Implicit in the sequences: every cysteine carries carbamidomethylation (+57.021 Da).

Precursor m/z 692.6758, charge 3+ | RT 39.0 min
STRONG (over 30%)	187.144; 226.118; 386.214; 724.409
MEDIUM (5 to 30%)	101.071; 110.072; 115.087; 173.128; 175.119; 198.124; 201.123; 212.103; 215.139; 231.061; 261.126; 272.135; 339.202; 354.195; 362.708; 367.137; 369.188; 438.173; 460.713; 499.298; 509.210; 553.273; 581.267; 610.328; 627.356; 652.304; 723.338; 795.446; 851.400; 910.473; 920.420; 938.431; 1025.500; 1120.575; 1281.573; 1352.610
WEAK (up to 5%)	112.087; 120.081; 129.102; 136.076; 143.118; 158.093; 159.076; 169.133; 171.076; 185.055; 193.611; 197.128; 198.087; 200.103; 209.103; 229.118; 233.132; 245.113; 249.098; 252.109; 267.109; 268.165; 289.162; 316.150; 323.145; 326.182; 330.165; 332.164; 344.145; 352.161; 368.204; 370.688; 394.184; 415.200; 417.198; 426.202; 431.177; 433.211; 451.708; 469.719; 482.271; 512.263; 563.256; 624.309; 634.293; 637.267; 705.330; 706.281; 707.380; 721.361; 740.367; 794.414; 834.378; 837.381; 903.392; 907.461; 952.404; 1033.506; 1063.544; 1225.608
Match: TLDNHAAQSIDDAPQIPNR, 99%
PTMs: none; Chemical formula: C86H138N28O32; Share of listed intensity explained: 86%; Bonds covered: 16 of 18; Order not fixed by the main ion series: T1-L2, N4-H5
Fragment matches: 175.119 y(1); 289.162 y(2); 386.214 y(3); 193.611 y(3)++; 499.298 y(4); 627.356 y(5); 724.409 y(6); 362.708 y(6)++; 795.446 y(7); 910.473 y(8); 1025.500 y(9); 1225.608 y(11); 215.139 b(2); 330.165 b(3); 581.267 b(5); 652.304 b(6); 723.338 b(7); 851.400 b(8); 426.202 b(8)++; 938.431 b(9); 469.719 b(9)++; 1281.573 b(12); 1352.610 b(13); 158.093 y(1)-NH3; 272.135 y(2)-NH3; 368.204 y(3)-H2O; 369.188 y(3)-NH3; 482.271 y(4)-NH3; 610.328 y(5)-NH3; 707.380 y(6)-NH3; 354.195 y(6)-NH3++; 1120.575 y(10)-H2O; 197.128 b(2)-H2O; 563.256 b(5)-H2O; 634.293 b(6)-H2O; 705.330 b(7)-H2O; 834.378 b(8)-NH3; 417.198 b(8)-H2O++; 920.420 b(9)-H2O; 460.713 b(9)-H2O++; 1033.506 b(10)-H2O; 187.144 a(2); 553.273 a(5); 624.309 a(6); 173.128 int(SI-CO); 198.124 int(PQ-CO); 200.103 int(AQ); 201.123 int(SI); 209.103 int(HA); 212.103 int(PN); 226.118 int(PQ); 229.118 int(LD); 231.061 int(DD); 252.109 int(NH); 316.150 int(SID); 323.145 int(NHA); 339.202 int(PQI); 344.145 int(IDD); 367.137 int(DNH); 394.184 int(NHAA); 431.177 int(SIDD); 438.173 int(DNHA); 101.071 Q immonium; 110.072 H immonium; 112.087 R-NH3 immonium

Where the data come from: The sample was prepared from Synechococcus elongatus PCC 7942 = FACHB-805. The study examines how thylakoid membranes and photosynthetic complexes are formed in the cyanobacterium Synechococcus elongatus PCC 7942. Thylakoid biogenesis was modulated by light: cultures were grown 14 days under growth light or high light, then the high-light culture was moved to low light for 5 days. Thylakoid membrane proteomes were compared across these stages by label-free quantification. Sample conditions: strain: PCC 7942; material: isolated thylakoid membranes; genotype: wild type; medium: BG11; treatment: growth light (40 µmol photons m-2 s-1); time: 14 days. Protein digestion was performed with trypsin. The instrument used was Q Exactive.